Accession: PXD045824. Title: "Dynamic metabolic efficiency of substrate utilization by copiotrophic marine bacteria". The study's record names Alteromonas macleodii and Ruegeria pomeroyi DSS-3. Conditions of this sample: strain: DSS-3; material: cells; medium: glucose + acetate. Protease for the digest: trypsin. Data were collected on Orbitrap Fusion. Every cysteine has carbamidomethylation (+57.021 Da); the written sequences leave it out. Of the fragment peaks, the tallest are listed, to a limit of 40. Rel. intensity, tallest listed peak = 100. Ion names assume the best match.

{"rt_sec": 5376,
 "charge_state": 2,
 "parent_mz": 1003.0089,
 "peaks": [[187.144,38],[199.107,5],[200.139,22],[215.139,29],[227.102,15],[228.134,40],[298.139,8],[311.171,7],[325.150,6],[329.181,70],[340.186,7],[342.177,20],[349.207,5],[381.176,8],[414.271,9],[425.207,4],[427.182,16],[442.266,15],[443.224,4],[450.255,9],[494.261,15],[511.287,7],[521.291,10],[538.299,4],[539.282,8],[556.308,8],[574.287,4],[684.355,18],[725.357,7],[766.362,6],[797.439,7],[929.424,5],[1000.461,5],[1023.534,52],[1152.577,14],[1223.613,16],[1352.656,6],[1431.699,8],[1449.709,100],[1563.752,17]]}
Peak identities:
m/z 349.207: y3
m/z 450.255: y4
m/z 521.291: y5
m/z 684.355: y6
m/z 797.439: y7
m/z 1023.534: y9
m/z 1152.577: y10
m/z 1223.613: y11
m/z 1352.656: y12
m/z 1449.709: y13
m/z 725.357: y13^2+
m/z 1563.752: y14
m/z 215.139: b2
m/z 329.181: b3
m/z 442.266: b4
m/z 556.308: b5
m/z 1431.699: y13-H2O
m/z 311.171: b3-H2O
m/z 538.299: b5-H2O
m/z 539.282: b5-NH3
m/z 187.144: a2
m/z 414.271: a4
m/z 199.107: internal PE-CO
m/z 200.139: internal IN-CO
m/z 227.102: internal PE
m/z 228.134: internal IN
m/z 298.139: internal PEA
m/z 340.186: internal PEI
m/z 342.177: internal NLN
m/z 427.182: internal PEAE
m/z 574.287: internal PEIYA
Candidate: TINLNPEAEPEIYATTTK
Confidence: 0.99
Elemental formula: C88H141N21O32; Precursor error: -0.9 ppm; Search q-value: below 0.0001; Source protein: Phosphoenolpyruvate carboxykinase (ATP) (pckA, Q5LVJ2); Location: 278-295; Residues whose order the peaks leave open: T1-I2, P10-E11, T16-K18